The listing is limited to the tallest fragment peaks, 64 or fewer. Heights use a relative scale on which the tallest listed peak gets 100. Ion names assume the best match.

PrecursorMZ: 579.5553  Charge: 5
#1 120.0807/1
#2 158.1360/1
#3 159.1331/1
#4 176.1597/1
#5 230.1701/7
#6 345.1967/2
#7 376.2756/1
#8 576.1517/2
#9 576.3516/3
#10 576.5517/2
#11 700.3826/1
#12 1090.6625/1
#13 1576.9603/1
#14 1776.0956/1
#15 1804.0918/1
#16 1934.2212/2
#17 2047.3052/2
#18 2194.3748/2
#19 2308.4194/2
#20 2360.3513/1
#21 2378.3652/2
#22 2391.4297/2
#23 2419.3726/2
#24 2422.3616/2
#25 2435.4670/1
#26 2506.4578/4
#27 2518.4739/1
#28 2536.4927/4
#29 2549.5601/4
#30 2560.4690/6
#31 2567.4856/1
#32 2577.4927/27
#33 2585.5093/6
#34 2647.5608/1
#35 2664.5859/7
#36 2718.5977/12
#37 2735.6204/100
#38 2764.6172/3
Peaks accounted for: 120.0807 imm(F); 230.1701 intact tag; 345.1967 b(1); 376.2756 y(1); 576.1517 precursor-17^5+; 576.3516 precursor-17^5+ iso1; 576.5517 precursor-17^5+ iso2; 700.3826 b(4); 1090.6625 y(5); 1576.9603 y(7); 1776.0956 a(9); 1804.0918 b(9); 1934.2212 y(8); 2047.3052 y(9); 2194.3748 y(10); 2308.4194 y(11); 2518.4739 b(13); 2549.5601 y(13)
Proposed sequence: [+229.1629]-DLQNFLK[+229.1629]K[+229.1629]ENK[+229.1629]NEK[+229.1629] (prob. 90%)
Mods: a TMT 6/10/11-plex tag on the N-terminus, a TMT 6/10/11-plex tag on K7, a TMT 6/10/11-plex tag on K8, a TMT 6/10/11-plex tag on K11 and a TMT 6/10/11-plex tag on K14; Chemical formula: C116[13C]20H226N27[15N]5O35; Calculated mass: 2892.7411 Da; Share of listed intensity explained: 17%; Protein: Protein S100-A9 (S100A9, P06702); Protein positions: 44-57; Species: Homo sapiens; Observed mass: 2892.740 Da

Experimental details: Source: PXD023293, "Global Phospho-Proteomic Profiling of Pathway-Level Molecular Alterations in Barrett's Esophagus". In terms of species, the sample is from Homo sapiens. The protease used was trypsin. The mass spectrometer used for acquisition was Q Exactive HF-X. Fragments with a clear isotope pattern were recalculated as singly charged ions.